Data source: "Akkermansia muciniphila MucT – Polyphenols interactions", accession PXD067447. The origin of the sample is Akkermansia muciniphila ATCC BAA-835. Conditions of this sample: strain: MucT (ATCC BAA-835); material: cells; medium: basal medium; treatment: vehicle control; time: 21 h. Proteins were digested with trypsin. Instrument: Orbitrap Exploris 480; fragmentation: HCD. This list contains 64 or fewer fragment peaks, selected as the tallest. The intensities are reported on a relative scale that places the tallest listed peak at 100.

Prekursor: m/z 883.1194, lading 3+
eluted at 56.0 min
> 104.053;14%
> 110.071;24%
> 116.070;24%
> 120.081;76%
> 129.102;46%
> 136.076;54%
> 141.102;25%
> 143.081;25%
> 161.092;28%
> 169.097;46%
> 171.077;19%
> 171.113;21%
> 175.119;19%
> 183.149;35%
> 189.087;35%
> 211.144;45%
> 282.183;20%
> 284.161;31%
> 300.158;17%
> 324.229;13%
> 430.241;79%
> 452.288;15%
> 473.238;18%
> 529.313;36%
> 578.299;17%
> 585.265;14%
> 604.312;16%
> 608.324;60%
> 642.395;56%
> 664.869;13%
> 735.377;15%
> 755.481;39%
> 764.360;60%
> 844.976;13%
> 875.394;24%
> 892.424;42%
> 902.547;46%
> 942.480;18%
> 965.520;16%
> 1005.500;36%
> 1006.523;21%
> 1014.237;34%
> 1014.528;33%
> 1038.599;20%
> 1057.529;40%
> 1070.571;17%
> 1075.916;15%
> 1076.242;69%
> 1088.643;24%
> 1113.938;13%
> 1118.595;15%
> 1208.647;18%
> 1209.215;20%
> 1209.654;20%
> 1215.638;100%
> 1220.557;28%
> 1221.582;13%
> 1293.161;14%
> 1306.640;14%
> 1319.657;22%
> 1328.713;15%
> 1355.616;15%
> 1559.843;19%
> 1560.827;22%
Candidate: GNGVEQPFIDYVLPLIQGETAMQK (prob. 90%)
Molecular formula: C119H187N29O37S
Monoisotopic mass: 2646.3363 Da
Precursor mass error: +0.0 ppm
Matched intensity: 37%
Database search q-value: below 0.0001
Organism: Akkermansia muciniphila
Measured neutral mass: 2646.336 Da
Annotated peaks:
> 104.053;14% <imm(M)>
> 110.071;24% <?>
> 116.070;24% <?>
> 120.081;76% <imm(F)>
> 129.102;46% <y1-18>
> 136.076;54% <imm(Y)>
> 141.102;25% <?>
> 143.081;25% <?>
> 161.092;28% <?>
> 169.097;46% <?>
> 171.077;19% <?>
> 171.113;21% <?>
> 175.119;19% <?>
> 183.149;35% <?>
> 189.087;35% <?>
> 211.144;45% <?>
> 282.183;20% <?>
> 284.161;31% <?>
> 300.158;17% <?>
> 324.229;13% <int(LPL)>
> 430.241;79% <?>
> 452.288;15% <int(PLIQ)>
> 473.238;18% <int(PFID)>
> 529.313;36% <?>
> 578.299;17% <y5>
> 585.265;14% <b6>
> 604.312;16% <?>
> 608.324;60% <y11^2+>
> 642.395;56% <?>
> 664.869;13% <y12^2+>
> 735.377;15% <int(PFIDYV)>
> 755.481;39% <?>
> 764.360;60% <y7>
> 844.976;13% <?>
> 875.394;24% <y8-17>
> 892.424;42% <y8>
> 902.547;46% <?>
> 942.480;18% <b9>
> 965.520;16% <?>
> 1005.500;36% <y9>
> 1006.523;21% <?>
> 1014.237;34% <?>
> 1014.528;33% <?>
> 1038.599;20% <?>
> 1057.529;40% <?>
> 1070.571;17% <?>
> 1075.916;15% <?>
> 1076.242;69% <?>
> 1088.643;24% <?>
> 1113.938;13% <?>
> 1118.595;15% <y10>
> 1208.647;18% <?>
> 1209.215;20% <?>
> 1209.654;20% <?>
> 1215.638;100% <y11>
> 1220.557;28% <b11>
> 1221.582;13% <?>
> 1293.161;14% <?>
> 1306.640;14% <?>
> 1319.657;22% <?>
> 1328.713;15% <y12>
> 1355.616;15% <?>
> 1559.843;19% <?>
> 1560.827;22% <?>